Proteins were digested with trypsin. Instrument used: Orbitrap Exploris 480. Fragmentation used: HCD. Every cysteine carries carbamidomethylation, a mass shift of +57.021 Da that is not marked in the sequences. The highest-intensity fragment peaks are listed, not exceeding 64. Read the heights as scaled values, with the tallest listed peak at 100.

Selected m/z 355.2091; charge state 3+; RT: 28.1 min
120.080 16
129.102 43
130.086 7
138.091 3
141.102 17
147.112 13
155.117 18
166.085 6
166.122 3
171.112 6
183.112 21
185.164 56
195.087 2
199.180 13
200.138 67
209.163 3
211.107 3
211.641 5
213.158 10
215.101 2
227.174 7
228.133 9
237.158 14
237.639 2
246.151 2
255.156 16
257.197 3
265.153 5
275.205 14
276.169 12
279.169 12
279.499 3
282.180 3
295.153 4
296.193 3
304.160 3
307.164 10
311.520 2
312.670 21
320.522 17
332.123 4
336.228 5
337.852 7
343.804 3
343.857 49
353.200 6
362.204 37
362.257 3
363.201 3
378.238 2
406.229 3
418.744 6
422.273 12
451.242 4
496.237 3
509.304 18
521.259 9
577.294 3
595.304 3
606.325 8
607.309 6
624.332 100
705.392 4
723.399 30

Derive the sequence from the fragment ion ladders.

Converting the precursor at m/z 355.2091 (3+) to neutral mass gives 1062.605 Da.

y series, read from the C-terminus, starting from water plus a proton (19.018):
y1 147.112: +128.094 = K
y2 275.205: +128.093 = K
y3 422.273: +147.068 = F
y4 509.304: +87.031 = S
y5 624.332: +115.028 = D
y6 723.399: +99.067 = V
MH+ minus the last y ion: 340.21 = a stretch that the mass alone does not identify

Together the steps give <340.21>VDSFKK, with each open stretch written as its mass.

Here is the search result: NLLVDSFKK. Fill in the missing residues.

NLL weighs 340.211, for the gap of 340.21.
The peptide's calculated mass is 1062.607 Da.

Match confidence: 99%
What each peak is:
- 120.080: imm F
- 129.102: y1-H2O
- 130.086: y1-NH3
- 147.112: y1
- 185.164: internal-LV-CO
- 199.180: internal-LL-CO
- 200.138: a2
- 211.107: b2-NH3
- 211.641: y3++
- 213.158: internal-LV
- 215.101: internal-VD
- 227.174: internal-LL
- 228.133: b2
- 246.151: y4-H2O++
- 255.156: y4++
- 257.197: y2-H2O
- 275.205: y2
- 276.169: internal-FK
- 279.499: y7+++
- 312.670: y5++
- 353.200: y6-H2O++
- 362.204: y6++
- 363.201: internal-SFK
- 418.744: y7++
- 422.273: y3
- 509.304: y4
- 606.325: y5-H2O
- 607.309: y5-NH3
- 624.332: y5
- 705.392: y6-H2O
- 723.399: y6